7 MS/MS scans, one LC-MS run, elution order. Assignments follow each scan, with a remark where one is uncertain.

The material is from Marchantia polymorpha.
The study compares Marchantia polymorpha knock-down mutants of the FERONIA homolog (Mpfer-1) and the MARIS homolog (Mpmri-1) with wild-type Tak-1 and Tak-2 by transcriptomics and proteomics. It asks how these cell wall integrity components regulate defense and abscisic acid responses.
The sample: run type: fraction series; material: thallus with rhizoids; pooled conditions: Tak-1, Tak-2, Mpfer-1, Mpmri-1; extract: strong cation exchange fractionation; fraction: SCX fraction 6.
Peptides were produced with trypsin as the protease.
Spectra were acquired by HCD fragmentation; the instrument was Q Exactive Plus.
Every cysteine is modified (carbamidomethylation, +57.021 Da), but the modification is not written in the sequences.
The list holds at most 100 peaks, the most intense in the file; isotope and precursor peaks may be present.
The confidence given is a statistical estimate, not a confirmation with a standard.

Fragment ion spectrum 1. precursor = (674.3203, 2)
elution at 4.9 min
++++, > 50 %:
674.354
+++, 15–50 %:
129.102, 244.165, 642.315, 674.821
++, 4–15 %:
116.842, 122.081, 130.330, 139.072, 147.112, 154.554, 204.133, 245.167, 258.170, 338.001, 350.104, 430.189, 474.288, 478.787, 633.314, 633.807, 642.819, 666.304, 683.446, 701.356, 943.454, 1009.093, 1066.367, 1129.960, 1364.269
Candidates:
* KM[+15.9949]EGANPNSAQGK | very likely, 90%
Molecular formula: C53H90N18O21S
Mass error: +0.9 ppm
Source protein: DNA-directed RNA polymerase I subunit rpa49 (AXG93_4685s1030, A0A176WK72)
Location: 423-435
Neutral mass: 1346.626 Da
Peak identities: 147.112 y1 | 204.133 y2 | 701.356 y7 | 943.454 y10 | 129.102 y1-H2O

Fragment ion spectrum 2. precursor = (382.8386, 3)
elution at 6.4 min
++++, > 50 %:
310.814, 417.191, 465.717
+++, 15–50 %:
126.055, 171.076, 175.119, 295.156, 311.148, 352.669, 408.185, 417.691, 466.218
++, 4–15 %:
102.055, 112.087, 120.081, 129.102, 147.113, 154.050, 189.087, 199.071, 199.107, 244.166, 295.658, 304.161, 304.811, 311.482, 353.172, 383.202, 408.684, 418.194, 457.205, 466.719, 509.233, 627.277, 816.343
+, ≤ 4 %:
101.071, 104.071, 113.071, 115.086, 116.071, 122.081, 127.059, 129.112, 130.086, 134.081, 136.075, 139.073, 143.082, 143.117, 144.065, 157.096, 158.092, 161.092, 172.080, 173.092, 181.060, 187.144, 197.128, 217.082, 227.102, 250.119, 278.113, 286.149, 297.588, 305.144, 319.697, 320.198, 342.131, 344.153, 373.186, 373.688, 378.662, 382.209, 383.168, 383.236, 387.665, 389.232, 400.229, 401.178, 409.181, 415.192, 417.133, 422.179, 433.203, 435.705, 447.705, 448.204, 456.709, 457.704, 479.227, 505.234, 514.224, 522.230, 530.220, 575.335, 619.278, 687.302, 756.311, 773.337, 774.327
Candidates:
* ESPEDREER | near certain, 99%
Molecular formula: C44H71N15O21
Mass error: -0.8 ppm
Neutral mass: 1145.494 Da
Peak identities: 175.119 y1 | 304.161 y2 | 433.203 y3 | 295.156 y4++ | 352.669 y5++ | 417.191 y6++ | 465.717 y7++ | 310.814 y7+++ | 509.233 y8++ | 217.082 b2 | 422.179 b7++ | 158.092 y1-NH3 | 286.149 y2-H2O | 415.192 y3-H2O | 687.302 y5-NH3 | 344.153 y5-NH3++ | 816.343 y6-NH3 | 408.185 y6-H2O++ | 456.709 y7-H2O++ | 457.205 y7-NH3++ | 199.071 b2-H2O | 102.055 a1 | 189.087 a2 | 199.107 PE-CO internal | 227.102 PE internal | 342.131 PED internal | 383.168 EDR-H2O internal | 401.178 EDR internal | 530.220 EDRE internal | 627.277 PEDRE internal | 756.311 PEDREE internal | 112.087 Imm-R-NH3 | 129.112 Imm-R | 295.658 y4++ isotope | 311.148 y7+++ isotope | 311.482 y7+++ 2nd isotope | 353.172 y5++ isotope | 408.684 y6-H2O++ isotope | 417.691 y6++ isotope | 418.194 y6++ 2nd isotope | 457.704 y7-NH3++ isotope | 466.218 y7++ isotope | 466.719 y7++ 2nd isotope

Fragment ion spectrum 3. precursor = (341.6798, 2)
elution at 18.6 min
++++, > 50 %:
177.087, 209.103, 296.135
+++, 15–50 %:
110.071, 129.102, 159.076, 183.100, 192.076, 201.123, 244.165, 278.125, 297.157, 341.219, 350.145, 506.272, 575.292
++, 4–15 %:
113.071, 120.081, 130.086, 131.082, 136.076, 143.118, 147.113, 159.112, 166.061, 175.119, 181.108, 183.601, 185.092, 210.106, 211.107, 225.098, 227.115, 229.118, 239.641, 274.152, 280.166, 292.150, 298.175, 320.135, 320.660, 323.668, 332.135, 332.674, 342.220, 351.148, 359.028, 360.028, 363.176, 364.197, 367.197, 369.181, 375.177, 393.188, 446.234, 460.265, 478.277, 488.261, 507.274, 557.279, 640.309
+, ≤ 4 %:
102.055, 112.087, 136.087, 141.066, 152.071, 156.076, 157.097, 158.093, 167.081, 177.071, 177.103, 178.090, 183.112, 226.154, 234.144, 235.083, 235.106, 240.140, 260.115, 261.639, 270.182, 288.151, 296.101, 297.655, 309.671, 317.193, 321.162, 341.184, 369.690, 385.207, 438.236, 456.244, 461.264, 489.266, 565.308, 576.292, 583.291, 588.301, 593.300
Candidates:
* AHSPLSA | long shot, 35%
Neutral mass: 681.345 Da
Peak identities: 177.087 y2 | 209.103 b2 | 296.135 b3 | 393.188 b4 | 506.272 b5 | 593.300 b6 | 297.157 b6++ | 159.076 y2-H2O | 456.244 y5-H2O | 278.125 b3-H2O | 375.177 b4-H2O | 488.261 b5-H2O | 575.292 b6-H2O | 288.151 b6-H2O++ | 181.108 a2 | 478.277 a5 | 565.308 a6 | 332.674 prec-H2O++ | 157.097 SP-CO internal | 167.081 SP-H2O internal | 183.112 LS-H2O internal | 185.092 SP internal | 201.123 LS internal | 225.098 HS internal | 280.166 SPL-H2O internal | 298.175 SPL internal | 385.207 SPLS internal | 110.071 Imm-H | 178.090 y2 isotope | 210.106 b2 isotope | 489.266 b5-H2O isotope | 507.274 b5 isotope | 576.292 b6-H2O isotope

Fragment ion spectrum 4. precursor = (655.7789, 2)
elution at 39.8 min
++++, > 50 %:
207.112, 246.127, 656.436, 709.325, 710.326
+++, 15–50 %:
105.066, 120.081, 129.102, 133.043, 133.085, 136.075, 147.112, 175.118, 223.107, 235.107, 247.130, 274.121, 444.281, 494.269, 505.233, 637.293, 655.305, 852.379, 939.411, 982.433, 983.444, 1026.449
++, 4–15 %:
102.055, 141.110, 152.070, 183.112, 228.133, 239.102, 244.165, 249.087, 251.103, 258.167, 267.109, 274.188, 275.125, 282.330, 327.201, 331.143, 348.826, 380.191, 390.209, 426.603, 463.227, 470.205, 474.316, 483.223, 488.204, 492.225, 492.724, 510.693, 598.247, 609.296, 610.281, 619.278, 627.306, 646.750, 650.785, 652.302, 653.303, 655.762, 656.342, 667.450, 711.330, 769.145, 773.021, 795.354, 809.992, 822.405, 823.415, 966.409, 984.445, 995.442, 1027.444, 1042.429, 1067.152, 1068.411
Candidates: no peptide assigned
Neutral mass: 1309.543 Da

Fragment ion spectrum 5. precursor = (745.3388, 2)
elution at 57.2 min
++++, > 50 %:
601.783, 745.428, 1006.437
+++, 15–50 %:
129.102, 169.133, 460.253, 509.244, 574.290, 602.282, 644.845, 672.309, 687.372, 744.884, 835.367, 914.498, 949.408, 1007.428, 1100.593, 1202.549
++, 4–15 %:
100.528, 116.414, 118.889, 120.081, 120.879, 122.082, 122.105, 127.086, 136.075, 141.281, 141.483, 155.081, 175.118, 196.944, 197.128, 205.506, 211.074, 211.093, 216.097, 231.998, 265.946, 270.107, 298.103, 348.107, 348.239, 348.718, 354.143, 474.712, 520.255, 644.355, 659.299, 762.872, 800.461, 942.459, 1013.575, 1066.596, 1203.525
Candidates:
* ATDPVGNYYGYGGR | near certain, 99%
Molecular formula: C66H92N18O22
Mass error: -0.2 ppm
Source protein: Fe2OG dioxygenase domain-containing protein (AXG93_2446s1220, A0A176W6M5)
Location: 127-140
Neutral mass: 1488.663 Da
Peak identities: 175.118 y1 | 509.244 y5 | 672.309 y6 | 835.367 y7 | 949.408 y8 | 1006.437 y9 | 1202.549 y11 | 601.783 y11++ | 659.299 y12++ | 155.081 b2-H2O | 270.107 b3-H2O | 169.133 PV-CO internal | 197.128 PV internal | 136.075 Imm-Y | 602.282 y11++ isotope
Apparently also in the isolation window: SSSGASVNILNPSTR/2 at m/z 745.38, with 460.253 y4 | 574.290 y5 | 687.372 y6 | 800.461 y7 | 914.498 y8 | 1013.575 y9

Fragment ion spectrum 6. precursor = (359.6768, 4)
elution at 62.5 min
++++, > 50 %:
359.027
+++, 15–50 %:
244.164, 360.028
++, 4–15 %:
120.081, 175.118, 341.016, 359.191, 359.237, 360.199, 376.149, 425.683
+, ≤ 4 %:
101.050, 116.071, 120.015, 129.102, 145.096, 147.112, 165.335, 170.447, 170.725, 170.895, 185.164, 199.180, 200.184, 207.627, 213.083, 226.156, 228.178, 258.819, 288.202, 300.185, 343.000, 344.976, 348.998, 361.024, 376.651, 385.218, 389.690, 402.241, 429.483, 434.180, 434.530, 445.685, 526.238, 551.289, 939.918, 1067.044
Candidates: unassigned
Neutral mass: 1434.678 Da

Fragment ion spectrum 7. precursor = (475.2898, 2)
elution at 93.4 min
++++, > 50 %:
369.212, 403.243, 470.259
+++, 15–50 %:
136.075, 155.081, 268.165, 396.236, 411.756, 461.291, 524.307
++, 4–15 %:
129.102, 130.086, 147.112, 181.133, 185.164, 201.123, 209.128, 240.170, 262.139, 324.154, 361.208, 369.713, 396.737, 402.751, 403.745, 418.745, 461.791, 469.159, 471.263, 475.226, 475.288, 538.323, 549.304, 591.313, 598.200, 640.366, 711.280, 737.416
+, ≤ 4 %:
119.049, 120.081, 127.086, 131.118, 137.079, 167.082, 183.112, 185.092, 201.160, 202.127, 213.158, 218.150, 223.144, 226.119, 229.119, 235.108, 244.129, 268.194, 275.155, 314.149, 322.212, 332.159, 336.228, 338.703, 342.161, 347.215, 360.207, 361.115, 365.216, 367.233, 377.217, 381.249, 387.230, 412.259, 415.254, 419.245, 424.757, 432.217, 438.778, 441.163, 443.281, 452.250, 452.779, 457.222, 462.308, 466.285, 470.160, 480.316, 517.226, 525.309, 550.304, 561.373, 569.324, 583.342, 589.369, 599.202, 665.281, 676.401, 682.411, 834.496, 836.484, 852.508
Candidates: not identified
Neutral mass: 948.565 Da